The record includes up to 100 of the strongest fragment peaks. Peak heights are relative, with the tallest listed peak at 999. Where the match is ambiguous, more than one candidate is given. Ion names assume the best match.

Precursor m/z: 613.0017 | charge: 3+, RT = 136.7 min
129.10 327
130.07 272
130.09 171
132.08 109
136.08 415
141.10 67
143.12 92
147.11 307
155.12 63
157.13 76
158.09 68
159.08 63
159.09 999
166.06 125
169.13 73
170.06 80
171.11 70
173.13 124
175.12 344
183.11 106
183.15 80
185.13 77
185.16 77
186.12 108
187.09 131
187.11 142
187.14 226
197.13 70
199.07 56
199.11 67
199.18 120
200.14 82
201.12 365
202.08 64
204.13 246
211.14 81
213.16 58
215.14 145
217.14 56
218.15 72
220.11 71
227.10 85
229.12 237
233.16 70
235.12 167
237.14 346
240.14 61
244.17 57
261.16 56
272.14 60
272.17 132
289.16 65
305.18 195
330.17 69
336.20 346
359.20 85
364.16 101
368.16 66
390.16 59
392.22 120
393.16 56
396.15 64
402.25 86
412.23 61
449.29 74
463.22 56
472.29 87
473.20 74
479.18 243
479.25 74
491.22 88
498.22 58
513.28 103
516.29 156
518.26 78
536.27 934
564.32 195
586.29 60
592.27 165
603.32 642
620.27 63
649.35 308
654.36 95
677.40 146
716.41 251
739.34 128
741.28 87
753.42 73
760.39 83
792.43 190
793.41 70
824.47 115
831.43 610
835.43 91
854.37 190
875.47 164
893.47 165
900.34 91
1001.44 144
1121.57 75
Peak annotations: y1 +R (175.12), y2 +N (289.16), y3 +L (402.25), y4 +N (516.29), y5 +S (603.32), y6 +I (716.41), y7 +D (831.43), b2 +VH (237.14), b3 +V (336.20), b4 +I (449.29), b5 +D (564.32), b6 +L (677.40), b7 +D (792.43), b8 +T (893.47), b10 +ID (1121.57), y1-NH3 (158.09), y2-NH3 (272.14), y5-NH3 (586.29), b8-H2O (875.47)
Candidates, best first:
#1 VHVIDLDTIDISNLNR	near certain
Modifications: none
Calculated monoisotopic mass: 1835.9741 Da
Error: +5.0 ppm
Intensity explained: 27%
Bonds covered: 14 of 15
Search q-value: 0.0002
Protein's organism: Caenorhabditis elegans
Neutral mass: 1835.983 Da
Order not fixed by the main ion series: V1-H2

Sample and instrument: The study's record names Caenorhabditis elegans and Homo sapiens. Enzymatic digestion was performed using trypsin. The instrument in this experiment was Q Exactive HF; ions were fragmented by HCD.